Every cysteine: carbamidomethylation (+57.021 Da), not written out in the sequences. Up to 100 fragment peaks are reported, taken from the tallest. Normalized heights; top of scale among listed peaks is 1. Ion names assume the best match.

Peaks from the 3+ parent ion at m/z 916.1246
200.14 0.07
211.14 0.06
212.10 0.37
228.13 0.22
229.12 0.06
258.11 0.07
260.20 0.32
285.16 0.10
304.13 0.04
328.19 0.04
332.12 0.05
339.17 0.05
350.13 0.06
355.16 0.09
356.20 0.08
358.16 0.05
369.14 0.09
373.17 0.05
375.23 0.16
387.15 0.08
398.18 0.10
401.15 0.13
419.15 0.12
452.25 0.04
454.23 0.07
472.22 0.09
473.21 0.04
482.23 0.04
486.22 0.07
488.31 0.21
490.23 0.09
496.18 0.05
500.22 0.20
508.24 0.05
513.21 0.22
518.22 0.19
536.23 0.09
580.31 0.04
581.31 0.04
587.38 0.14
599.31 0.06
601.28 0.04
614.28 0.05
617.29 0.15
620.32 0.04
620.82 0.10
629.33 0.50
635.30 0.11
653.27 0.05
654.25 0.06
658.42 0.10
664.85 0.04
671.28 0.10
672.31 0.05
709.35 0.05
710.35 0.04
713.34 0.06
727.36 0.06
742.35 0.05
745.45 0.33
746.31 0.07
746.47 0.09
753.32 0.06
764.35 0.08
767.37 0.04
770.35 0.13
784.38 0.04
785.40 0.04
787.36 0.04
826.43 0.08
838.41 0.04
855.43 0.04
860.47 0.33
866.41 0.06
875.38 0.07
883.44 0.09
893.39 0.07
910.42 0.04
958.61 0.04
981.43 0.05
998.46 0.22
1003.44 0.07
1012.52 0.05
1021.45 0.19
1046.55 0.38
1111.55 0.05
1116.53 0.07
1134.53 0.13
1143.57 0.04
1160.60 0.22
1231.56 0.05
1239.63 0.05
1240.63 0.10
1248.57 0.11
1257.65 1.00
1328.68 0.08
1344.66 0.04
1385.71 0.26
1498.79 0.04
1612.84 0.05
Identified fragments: 260.20 is y2 | 375.23 is y3 | 488.31 is y4 | 587.38 is y5 | 658.42 is y6 | 745.45 is y7 | 860.47 is y8 | 1046.55 is y9 | 1160.60 is y10 | 1257.65 is y11 | 629.33 is y11^2 | 1328.68 is y12 | 664.85 is y12^2 | 1385.71 is y13 | 1498.79 is y14 | 1612.84 is y15 | 350.13 is b3 | 536.23 is b5 | 635.30 is b6 | 764.35 is b7 | 893.39 is b8 | 1021.45 is b9 | 1134.53 is b10 | 1248.57 is b11 | 1143.57 is y10-NH3 | 1239.63 is y11-H2O | 1240.63 is y11-NH3 | 620.32 is y11-H2O^2 | 620.82 is y11-NH3^2 | 332.12 is b3-H2O | 419.15 is b4-H2O | 518.22 is b5-H2O | 617.29 is b6-H2O | 875.38 is b8-H2O | 1003.44 is b9-H2O | 1116.53 is b10-H2O | 508.24 is a5 | 200.14 is IN-CO internal | 212.10 is PN internal | 228.13 is IN internal | 258.11 is EQ internal | 285.16 is NLG internal | 328.19 is VVE internal | 356.20 is QIN internal | 358.16 is VEE internal | 369.14 is EEQ-H2O internal | 373.17 is DSAV internal | 387.15 is EEQ internal | 398.18 is PNW internal | 513.21 is PNWD internal | 671.28 is PNWDSA internal
Top hit: EGYSVVEEQINLGAPNWDSAVLDLK (prob. 0.99)
Molecular formula: C122H188N30O42 | Error: +0.8 ppm | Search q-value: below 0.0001 | Source protein: Leu/Ile/Val/Thr-binding protein putative signal peptide (FRAAL1482, Q0RQN5) | Location: 227-251 | Precursor neutral mass: 2745.352 Da | Order not shown by the fragments: E1-Y3, S4-V5, L24-K25

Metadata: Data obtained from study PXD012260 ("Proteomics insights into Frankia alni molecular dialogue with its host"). Sample from Frankia alni ACN14a. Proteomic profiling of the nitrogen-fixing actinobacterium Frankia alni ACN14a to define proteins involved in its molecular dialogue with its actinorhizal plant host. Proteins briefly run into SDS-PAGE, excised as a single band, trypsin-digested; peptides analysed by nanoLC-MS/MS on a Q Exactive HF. Recorded for this sample: strain: ACN14a. The digest was prepared with trypsin.